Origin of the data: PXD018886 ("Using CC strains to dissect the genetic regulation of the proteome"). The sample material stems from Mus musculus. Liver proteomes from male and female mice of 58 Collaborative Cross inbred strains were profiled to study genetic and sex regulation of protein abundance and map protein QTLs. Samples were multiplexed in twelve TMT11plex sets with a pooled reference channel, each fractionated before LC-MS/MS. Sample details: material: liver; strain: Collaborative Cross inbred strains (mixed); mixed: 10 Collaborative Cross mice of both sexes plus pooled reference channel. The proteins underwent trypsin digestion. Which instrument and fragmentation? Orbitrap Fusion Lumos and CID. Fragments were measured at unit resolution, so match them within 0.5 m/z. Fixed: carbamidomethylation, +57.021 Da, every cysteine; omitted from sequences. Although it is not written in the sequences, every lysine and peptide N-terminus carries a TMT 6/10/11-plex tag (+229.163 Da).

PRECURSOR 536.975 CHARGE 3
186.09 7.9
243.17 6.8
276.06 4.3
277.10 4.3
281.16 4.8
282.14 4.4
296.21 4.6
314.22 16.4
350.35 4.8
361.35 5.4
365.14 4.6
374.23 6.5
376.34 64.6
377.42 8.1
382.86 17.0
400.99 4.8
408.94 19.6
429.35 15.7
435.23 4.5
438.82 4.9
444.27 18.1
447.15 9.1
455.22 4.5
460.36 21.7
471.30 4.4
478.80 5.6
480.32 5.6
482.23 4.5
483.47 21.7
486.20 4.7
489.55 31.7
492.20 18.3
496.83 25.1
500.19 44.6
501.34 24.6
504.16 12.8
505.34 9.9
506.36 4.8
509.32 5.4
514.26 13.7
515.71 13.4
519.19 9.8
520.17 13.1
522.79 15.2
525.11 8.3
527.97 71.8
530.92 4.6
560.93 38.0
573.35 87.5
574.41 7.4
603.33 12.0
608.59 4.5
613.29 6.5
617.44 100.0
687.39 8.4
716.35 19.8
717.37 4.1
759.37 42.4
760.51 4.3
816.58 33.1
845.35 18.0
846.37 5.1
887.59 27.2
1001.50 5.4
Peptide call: MEILEM[+15.9949]QLK, probability 0.99
Mods: oxidation on M6
Share of listed intensity explained: 32%
Bond coverage: 7 of 8
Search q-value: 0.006
Protein: Tropomyosin alpha-4 chain (Tpm4, Q6IRU2)
Residues: 105-113
Organism: Mus musculus
Peak identities:
b1: 361.35
y1: 376.34
y1 13C: 377.42
y4^2+: 382.86
y5^2+: 447.15
y2-H2O: 471.30
y2: 489.55
b6^2+: 496.83
y6^2+: 504.16
b3: 603.33
y3: 617.44
b4: 716.35
b4 13C: 717.37
b5: 845.35
b5 13C: 846.37